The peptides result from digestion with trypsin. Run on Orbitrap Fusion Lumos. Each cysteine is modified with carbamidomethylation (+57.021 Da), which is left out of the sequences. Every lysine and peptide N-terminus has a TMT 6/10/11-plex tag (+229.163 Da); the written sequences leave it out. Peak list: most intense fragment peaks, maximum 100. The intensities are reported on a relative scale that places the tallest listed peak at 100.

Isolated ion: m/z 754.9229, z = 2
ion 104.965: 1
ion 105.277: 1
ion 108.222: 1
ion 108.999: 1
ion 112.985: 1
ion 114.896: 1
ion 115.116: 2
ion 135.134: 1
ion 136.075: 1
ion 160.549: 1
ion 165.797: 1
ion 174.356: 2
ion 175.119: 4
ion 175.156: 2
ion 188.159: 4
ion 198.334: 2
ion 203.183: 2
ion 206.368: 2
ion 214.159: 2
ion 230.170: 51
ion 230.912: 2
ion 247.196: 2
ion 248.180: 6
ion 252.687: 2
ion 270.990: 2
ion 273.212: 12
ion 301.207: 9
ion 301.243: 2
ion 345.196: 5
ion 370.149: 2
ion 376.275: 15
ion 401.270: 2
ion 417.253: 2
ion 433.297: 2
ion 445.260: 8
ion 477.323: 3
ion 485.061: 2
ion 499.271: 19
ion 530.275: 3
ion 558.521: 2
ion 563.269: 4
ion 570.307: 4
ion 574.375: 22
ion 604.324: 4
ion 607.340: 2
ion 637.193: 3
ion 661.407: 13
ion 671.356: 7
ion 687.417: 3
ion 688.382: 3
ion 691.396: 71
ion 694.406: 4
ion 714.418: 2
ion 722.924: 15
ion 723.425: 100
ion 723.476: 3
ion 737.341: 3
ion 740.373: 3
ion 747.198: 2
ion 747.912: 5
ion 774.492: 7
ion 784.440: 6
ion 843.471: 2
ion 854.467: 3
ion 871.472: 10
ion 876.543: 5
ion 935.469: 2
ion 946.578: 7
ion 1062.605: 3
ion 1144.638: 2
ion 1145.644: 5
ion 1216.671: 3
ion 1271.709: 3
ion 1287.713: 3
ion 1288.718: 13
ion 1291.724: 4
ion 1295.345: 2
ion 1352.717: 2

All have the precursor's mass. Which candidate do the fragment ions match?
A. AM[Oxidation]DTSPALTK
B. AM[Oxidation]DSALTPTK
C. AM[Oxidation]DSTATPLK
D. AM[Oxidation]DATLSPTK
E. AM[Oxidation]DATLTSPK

(D)

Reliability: 99%
Labelled peaks:
* 376.275 = y1
* 477.323 = y2
* 574.375 = y3
* 661.407 = y4
* 774.492 = y5
* 946.578 = y7
* 301.207 = b1
* 563.269 = b3
* 935.469 = b7
* 1144.638 = y9-CH4SO
* 499.271 = b3-CH4SO
* 570.307 = b4-CH4SO
* 671.356 = b5-CH4SO
* 784.440 = b6-CH4SO
* 871.472 = b7-CH4SO
* 273.212 = a1
* 722.924 = precursor-CH4SO²⁺
* 230.170 = whole tag